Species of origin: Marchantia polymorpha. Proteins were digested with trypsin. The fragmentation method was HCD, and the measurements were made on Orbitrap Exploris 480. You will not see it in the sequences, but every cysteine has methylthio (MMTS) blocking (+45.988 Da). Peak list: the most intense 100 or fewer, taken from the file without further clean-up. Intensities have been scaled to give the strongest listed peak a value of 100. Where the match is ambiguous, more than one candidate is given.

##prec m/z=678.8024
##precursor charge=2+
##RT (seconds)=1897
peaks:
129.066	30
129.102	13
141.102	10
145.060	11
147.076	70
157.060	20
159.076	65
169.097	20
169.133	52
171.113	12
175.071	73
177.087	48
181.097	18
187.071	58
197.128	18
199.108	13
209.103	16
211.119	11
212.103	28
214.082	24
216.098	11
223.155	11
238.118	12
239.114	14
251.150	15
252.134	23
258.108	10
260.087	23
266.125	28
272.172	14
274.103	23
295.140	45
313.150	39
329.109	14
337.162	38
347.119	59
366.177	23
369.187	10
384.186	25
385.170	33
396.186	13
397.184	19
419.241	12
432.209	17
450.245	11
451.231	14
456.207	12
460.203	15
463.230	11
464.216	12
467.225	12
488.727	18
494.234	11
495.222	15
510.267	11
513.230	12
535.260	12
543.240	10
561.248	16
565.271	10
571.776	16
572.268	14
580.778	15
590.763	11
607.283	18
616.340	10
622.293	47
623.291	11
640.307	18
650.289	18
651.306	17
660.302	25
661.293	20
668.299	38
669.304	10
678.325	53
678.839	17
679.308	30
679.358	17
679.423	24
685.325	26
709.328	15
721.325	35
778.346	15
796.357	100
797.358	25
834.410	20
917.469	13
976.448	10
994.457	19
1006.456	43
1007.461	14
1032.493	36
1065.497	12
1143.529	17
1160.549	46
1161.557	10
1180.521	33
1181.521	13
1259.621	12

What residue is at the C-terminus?
S, that is, serine.

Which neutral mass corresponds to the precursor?
Applying (m/z − 1.00728) × 2 yields 1355.590 Da.

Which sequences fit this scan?
SSGDIAHQPTADAS
Reliability: 0.99

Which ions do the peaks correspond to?
147.076 [a2]; 157.060 [b2-H2O]; 159.076 [y2-H2O]; 175.071 [b2]; 177.087 [y2]; 214.082 [b3-H2O]; 258.108 [int(ADA)]; 260.087 [int(SGD)]; 274.103 [y3-H2O]; 329.109 [b4-H2O]; 337.162 [int(AHQ)]; 347.119 [b4]; 385.170 [int(PTAD)]; 432.209 [a5]; 450.245 [int(IAHQ)]; 456.207 [int(PTADA)]; 460.203 [b5]; 488.727 [b10-H2O 2+]; 513.230 [b6-H2O]; 543.240 [y6-H2O]; 561.248 [y6]; 590.763 [b12 2+]; 640.307 [a7]; 650.289 [b7-H2O]; 668.299 [b7]; 669.304 [b7 13C]; 778.346 [b8-H2O]; 796.357 [b8]; 797.358 [b8 13C]; 976.448 [b10-H2O]; 994.457 [b10]; 1065.497 [b11]; 1180.521 [b12]; 1181.521 [b12 13C]

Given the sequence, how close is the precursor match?
The mass error is -3.7 ppm, as the calculated m/z is 678.8049.

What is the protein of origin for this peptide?
HTH La-type RNA-binding domain-containing protein (AXG93_3932s1120, A0A176VHF9), residues 604 to 617.

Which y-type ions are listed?
y2 and y6.

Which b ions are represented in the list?
b2, b4, b5, b7, b8, b10, b11 and b12.